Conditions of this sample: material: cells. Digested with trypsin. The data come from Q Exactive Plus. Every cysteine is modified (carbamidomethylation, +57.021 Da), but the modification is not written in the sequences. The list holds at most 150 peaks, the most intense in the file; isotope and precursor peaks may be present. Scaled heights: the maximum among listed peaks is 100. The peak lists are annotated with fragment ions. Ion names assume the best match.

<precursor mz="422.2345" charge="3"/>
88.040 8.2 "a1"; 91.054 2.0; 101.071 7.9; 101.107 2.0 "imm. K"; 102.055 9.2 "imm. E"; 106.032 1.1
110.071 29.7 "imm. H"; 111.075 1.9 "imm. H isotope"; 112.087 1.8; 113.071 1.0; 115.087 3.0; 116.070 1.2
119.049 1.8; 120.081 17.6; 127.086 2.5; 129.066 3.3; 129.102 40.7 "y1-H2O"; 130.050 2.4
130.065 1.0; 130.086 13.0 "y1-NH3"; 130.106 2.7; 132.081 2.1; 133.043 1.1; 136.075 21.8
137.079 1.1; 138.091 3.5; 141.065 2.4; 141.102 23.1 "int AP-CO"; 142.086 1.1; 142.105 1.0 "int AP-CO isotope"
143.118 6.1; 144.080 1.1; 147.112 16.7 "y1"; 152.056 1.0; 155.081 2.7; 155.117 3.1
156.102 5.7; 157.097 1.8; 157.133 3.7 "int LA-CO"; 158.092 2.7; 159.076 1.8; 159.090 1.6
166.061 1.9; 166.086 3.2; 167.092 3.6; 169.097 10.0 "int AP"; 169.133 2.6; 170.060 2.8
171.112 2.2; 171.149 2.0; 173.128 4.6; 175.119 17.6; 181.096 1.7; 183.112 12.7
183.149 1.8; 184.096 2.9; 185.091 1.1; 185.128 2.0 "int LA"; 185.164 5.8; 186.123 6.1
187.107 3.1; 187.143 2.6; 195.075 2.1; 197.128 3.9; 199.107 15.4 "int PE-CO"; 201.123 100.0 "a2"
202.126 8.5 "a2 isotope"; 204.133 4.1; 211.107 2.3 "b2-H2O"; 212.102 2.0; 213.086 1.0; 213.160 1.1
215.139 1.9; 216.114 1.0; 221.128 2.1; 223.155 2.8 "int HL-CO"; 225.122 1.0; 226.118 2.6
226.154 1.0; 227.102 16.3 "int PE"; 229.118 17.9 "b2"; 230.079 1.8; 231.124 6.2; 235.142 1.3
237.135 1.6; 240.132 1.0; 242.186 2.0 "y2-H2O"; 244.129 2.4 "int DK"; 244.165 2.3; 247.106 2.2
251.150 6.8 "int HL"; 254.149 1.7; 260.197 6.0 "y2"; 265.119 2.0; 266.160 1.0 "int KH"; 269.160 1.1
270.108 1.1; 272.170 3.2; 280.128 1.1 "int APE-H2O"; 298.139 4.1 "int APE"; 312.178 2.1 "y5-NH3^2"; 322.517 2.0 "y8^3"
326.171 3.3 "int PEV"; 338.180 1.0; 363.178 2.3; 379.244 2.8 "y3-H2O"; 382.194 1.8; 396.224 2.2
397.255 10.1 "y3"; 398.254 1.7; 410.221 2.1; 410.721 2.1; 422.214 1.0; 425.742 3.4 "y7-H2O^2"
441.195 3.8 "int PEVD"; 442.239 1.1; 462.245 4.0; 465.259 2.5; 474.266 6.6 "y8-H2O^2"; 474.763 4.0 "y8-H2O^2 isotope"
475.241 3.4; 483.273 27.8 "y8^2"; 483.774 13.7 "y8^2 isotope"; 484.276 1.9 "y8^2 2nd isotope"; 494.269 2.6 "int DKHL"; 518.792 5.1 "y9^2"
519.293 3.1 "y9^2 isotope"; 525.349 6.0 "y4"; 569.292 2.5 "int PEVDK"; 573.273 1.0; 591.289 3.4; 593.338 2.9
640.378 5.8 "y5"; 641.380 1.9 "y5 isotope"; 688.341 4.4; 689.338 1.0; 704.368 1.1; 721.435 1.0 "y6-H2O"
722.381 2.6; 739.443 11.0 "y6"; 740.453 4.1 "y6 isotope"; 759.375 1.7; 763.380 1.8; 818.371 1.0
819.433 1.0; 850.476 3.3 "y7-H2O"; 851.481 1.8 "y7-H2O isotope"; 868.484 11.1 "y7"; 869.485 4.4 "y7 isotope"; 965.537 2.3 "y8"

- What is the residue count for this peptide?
  The peptide has 11 residues.

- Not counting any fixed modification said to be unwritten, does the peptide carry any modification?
  None to report.

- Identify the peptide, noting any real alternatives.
  DLAPEVDKHLK
Confidence: 99%
Also possible: none close